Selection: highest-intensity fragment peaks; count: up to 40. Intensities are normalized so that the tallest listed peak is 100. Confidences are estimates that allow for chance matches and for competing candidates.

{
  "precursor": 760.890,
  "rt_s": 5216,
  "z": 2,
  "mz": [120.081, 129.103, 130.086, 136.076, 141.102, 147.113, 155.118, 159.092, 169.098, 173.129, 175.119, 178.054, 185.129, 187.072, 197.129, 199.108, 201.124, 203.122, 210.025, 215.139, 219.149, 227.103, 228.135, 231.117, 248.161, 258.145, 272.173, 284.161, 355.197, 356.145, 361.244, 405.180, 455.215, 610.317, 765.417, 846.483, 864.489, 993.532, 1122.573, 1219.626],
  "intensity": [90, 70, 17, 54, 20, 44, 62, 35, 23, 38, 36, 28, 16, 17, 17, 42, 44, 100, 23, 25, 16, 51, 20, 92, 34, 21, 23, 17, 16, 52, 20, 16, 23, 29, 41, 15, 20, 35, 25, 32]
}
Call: VMAPEEVSSMVLTK (secure, 99%)
PTMs: none
Formula: C65H113N15O22S2
Explained intensity: 48%
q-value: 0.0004
Neutral mass: 1519.765 Da
Interpreted peaks: 129.103 [y1-H2O] | 130.086 [y1-NH3] | 147.113 [y1] | 203.122 [a2] | 231.117 [b2] | 248.161 [y2] | 356.145 [internal-PEE] | 361.244 [y3] | 405.180 [internal-VSSM] | 455.215 [internal-PEEV] | 610.317 [y11²⁺] | 765.417 [y7] | 846.483 [y8-H2O] | 864.489 [y8] | 993.532 [y9] | 1122.573 [y10] | 1219.626 [y11]

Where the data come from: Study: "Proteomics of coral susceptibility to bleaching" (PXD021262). Sample conditions: organism: Montipora capitata; material: coral tissue and skeletal matrix. Enzyme: trypsin. The instrument in this experiment was Q Exactive; ions were fragmented by HCD.